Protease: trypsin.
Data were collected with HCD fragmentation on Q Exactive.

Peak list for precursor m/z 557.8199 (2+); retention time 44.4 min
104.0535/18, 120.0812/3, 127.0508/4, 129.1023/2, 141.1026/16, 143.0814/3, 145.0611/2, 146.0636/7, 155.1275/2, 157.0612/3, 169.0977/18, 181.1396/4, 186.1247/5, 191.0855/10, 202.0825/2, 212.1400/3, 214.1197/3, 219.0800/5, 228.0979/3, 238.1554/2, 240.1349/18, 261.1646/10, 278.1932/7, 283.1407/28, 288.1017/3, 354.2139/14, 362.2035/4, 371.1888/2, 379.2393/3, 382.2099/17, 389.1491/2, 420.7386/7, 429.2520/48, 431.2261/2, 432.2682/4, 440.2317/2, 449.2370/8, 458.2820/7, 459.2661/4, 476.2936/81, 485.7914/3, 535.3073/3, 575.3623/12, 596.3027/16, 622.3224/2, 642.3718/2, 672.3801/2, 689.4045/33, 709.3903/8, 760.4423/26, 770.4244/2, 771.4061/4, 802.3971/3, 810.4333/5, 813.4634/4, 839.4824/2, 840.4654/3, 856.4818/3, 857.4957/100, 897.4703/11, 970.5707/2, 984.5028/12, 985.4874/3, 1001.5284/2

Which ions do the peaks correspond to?
y1 +R[Label:13C(6)] = 181.1396 | y2 +P = 278.1932 | y3 +T = 379.2393 | y4 +P = 476.2936 | y5 +V = 575.3623 | y6 +N = 689.4045 | y7 +A = 760.4423 | y8 +P = 857.4957 | y8++ = 429.2520 | y9++ +L = 485.7914 | b2 +GS = 145.0611 | y2-NH3 = 261.1646 | y4-H2O = 458.2820 | y4-NH3 = 459.2661 | y6-NH3 = 672.3801 | y8-H2O = 839.4824 | y8-NH3 = 840.4654 | y8-NH3++ = 420.7386 | b2-H2O = 127.0508 | b3-H2O = 240.1349 | b7-NH3 = 622.3224 | int. PA-CO = 141.1026 | int. PA = 169.0977 | int. NV-CO = 186.1247 | int. NV = 214.1197 | int. PAN = 283.1407 | int. PANV = 382.2099

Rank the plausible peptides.
1) GSLPANVPTPR[Label:13C(6)] (very strong, 99%)